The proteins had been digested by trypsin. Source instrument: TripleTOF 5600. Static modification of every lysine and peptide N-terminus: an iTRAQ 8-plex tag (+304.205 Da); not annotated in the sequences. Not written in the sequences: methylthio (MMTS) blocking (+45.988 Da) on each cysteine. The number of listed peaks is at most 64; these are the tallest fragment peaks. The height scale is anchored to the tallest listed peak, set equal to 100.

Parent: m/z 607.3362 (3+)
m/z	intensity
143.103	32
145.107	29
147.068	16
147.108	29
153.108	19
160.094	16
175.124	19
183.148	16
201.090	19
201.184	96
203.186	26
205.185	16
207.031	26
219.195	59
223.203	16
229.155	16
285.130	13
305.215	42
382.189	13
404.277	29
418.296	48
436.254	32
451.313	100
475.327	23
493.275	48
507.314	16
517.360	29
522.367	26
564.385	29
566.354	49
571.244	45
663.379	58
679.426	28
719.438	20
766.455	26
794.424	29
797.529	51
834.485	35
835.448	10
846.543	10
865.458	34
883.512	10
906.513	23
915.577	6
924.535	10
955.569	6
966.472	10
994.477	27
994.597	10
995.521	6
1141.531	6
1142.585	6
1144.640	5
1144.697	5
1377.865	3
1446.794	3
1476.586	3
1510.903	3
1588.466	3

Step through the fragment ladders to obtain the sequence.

The neutral mass is 1818.987 Da for the 3+ precursor at m/z 607.3362.

y series | from C-terminus | start H2O + H+ (19.018):
y1 451.313: +432.295 = K(+304.21)
y2 566.354: +115.041 = D
y3 679.426: +113.072 = L/I
From the final y ion to the whole peptide (MH+): 1140.57 = a stretch that the mass alone does not identify

b series (read from the N-terminus; start 1.007, a proton):
b1 436.254: +435.247 = M with the terminal +304.21
b2 493.275: +57.021 = G
b4 663.379: +170.104 = possibly A + V, or G + L/I
b5 794.424: +131.045 = M
b6 865.458: +71.034 = A

Between the cleavages of b 865.458 and y 679.426, by the precursor mass: 276.12 = possibly E + F

What the steps support is MG(170.104 Da)MA(276.12 Da)LDK; they leave the rest open. Leu and Ile weigh the same, so both are written L.

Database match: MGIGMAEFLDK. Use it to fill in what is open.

The gap of 170.104 is IG, calculated 170.106.
The gap of 276.12 is EF, calculated 276.111.
Total: 1818.983 Da calculated, 1818.987 Da from the precursor.

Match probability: 99%
Peak assignments:
305.215  intact tag
436.254  b1
451.313  y1
493.275  b2
566.354  y2
663.379  b4
679.426  y3
794.424  b5
865.458  b6